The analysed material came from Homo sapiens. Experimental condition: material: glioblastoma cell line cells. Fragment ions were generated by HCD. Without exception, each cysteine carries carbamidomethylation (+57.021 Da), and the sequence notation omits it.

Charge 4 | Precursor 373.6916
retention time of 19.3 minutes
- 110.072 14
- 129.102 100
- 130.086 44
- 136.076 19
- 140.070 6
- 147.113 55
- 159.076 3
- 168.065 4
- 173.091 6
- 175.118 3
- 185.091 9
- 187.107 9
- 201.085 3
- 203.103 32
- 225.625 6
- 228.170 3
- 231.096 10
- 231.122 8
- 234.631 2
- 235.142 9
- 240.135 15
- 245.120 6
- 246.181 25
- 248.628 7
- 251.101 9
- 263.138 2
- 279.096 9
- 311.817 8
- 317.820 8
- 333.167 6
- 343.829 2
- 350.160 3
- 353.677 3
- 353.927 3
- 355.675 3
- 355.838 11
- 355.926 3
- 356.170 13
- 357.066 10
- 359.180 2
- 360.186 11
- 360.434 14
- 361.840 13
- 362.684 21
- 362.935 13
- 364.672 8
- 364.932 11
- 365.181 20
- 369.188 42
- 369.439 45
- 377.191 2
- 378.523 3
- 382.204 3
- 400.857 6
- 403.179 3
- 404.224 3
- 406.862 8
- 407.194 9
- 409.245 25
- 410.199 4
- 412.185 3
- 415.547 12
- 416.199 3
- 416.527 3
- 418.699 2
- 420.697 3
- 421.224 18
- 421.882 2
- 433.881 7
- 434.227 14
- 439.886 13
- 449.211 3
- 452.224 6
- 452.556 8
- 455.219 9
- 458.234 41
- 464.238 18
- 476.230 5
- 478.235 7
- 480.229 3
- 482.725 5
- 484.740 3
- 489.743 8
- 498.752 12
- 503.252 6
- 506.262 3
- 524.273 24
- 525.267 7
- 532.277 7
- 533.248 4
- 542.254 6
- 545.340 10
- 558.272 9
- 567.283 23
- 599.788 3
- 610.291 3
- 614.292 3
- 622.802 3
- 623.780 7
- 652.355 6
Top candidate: TEKHESQKDYVK 99%
Modifications: none | Monoisotopic mass: 1490.7365 Da | Cleavages seen: 10 of 11 | From protein: Src substrate cortactin (CTTN, Q14247) | Location: 219-230 | Observed mass: 1490.737 Da
Fragment assignments:
147.11: y1
246.18: y2
409.25: y3
524.27: y4
652.36: y5
434.23: y7++
498.75: y8++
567.28: y9++
378.52: y9+++
421.22: y10+++
464.24: y11+++
231.10: b2
248.63: b4++
420.70: b7++
484.74: b8++
542.25: b9++
361.84: b9+++
623.78: b10++
416.20: b10+++
449.21: b11+++
129.10: y1-H2O
130.09: y1-NH3
228.17: y2-H2O
506.26: y4-H2O
382.20: y6-NH3++
489.74: y8-H2O++
558.27: y9-H2O++
478.24: b4-H2O
412.19: b7-NH3++
476.23: b8-NH3++
533.25: b9-H2O++
203.10: a2
369.19: precursor-H2O++++
369.44: precursor-NH3++++
235.14: internal YV-CO
251.10: internal DY-CO
263.14: internal YV
279.10: internal DY
407.19: internal KDY
110.07: imm(H)
136.08: imm(Y)